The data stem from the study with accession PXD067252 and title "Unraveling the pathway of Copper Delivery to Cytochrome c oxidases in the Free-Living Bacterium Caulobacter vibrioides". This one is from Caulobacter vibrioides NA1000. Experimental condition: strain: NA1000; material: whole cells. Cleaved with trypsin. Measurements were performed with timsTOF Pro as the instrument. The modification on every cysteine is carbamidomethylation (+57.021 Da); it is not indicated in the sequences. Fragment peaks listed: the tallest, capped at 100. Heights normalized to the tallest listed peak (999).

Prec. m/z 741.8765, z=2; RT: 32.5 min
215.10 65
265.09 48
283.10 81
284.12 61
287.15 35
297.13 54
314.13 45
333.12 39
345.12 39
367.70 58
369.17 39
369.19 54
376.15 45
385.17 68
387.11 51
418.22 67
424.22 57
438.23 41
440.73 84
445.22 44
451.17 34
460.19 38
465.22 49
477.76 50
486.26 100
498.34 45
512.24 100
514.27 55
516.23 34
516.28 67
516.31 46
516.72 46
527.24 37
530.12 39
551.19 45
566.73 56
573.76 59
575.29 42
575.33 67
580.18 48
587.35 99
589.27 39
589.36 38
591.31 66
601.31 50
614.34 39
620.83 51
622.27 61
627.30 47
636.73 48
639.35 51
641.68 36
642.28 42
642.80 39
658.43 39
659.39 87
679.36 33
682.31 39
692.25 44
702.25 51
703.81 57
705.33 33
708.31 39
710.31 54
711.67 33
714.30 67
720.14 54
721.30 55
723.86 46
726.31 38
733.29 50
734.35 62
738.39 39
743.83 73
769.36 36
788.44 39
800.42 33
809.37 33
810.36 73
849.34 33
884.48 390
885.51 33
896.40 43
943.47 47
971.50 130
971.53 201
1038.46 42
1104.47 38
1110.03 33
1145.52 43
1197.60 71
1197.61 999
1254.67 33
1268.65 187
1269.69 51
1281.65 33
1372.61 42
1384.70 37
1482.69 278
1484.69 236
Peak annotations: 516.31 (y4) | 587.35 (y5 +A) | 884.48 (y8 +PEA) | 971.53 (y9 +S) | 486.26 (y9++) | 1197.61 (y11 +PE) | 1268.65 (y12 +A) | 215.10 (b2 +VD) | 512.24 (b5 +APE) | 896.40 (b9) | 284.12 (internal-DAP) | 314.13 (internal-PES) | 369.17 (internal-PEAA)
Proposed sequence: VDAPESPEAAVLER
Conf.: 50%
Close rivals: none close